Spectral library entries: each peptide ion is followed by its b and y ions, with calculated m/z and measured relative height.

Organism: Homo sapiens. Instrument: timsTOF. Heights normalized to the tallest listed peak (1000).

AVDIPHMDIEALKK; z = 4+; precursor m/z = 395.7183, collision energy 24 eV
275.208/692 (y2+)
388.292/670 (y3+)
459.329/736 (y4+)
542.795/879 (y9++)
591.321/802 (y10++)
701.456/802 (y6+)
816.483/253 (y7+)
947.523/363 (y8+)
1121.530/99 (b10+)
1181.635/1000 (y10+)

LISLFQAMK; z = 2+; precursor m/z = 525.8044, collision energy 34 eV
314.207/529 (b3+)
349.190/309 (y3+)
477.249/279 (y4+)
624.317/1000 (y5+)
737.401/456 (y6+)
824.433/743 (y7+)
937.518/162 (y8+)

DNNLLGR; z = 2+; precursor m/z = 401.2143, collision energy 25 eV
230.077/328 (b2+)
232.140/332 (y2+)
344.120/292 (b3+)
345.224/573 (y3+)
458.309/1000 (y4+)
572.352/399 (y5+)